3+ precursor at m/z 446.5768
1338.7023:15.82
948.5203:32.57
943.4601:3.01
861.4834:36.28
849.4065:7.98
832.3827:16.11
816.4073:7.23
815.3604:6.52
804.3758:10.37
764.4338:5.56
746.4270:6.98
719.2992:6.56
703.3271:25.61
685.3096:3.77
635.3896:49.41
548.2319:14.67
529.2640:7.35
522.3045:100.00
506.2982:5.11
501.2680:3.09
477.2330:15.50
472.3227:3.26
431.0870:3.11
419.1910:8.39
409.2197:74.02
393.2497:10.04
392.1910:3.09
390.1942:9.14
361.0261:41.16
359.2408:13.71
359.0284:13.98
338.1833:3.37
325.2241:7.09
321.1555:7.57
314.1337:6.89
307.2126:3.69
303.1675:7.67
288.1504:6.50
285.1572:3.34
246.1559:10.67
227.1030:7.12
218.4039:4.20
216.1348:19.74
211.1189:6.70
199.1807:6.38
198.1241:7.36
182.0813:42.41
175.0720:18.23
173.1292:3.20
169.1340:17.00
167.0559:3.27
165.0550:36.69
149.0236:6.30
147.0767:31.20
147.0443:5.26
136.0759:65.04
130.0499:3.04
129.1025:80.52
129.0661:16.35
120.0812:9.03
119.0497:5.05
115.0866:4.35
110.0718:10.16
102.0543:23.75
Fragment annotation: 182.0813: y1, 338.1833: y2, 409.2197: y3, 522.3045: y4, 635.3896: y5, 764.4338: y6, 861.4834: y7, 948.5203: y8, 175.0720: b2, 390.1942: b4, 477.2330: b5, 703.3271: b7, 816.4073: b8, 321.1555: y2-NH3, 392.1910: y3-NH3, 746.4270: y6-H2O, 685.3096: b7-H2O, 147.0767: a2, 198.1241: int SK-H2O, 216.1348: int SK, 227.1030: int PE, 285.1572: int SSK-H2O, 303.1675: int SSK, 314.1337: int SPE, 102.0543: immonium E, 136.0759: immonium Y
Best match: SSSKSPELLARY (99%)
Modified residues: none; Monoisotopic mass: 1336.6987 Da; Precursor error: +7.4 ppm; Matched intensity: 58%; Cleavages seen: 9 of 11; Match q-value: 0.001; Protein: Cullin-1 (CUL1, Q13616); Residues: 414-425; Protein's organism: Homo sapiens; Neutral mass: 1336.709 Da; Order not fixed by the main ion series: S3-K4

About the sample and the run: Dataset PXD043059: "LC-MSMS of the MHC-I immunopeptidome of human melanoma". The sample derives from Homo sapiens. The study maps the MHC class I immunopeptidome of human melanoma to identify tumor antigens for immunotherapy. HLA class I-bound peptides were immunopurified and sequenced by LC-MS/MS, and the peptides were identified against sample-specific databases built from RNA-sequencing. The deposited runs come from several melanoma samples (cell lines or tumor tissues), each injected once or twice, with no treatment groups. Experimental condition: extract: MHC class I immunoprecipitated peptides. Protease: none. The data come from orbitrap.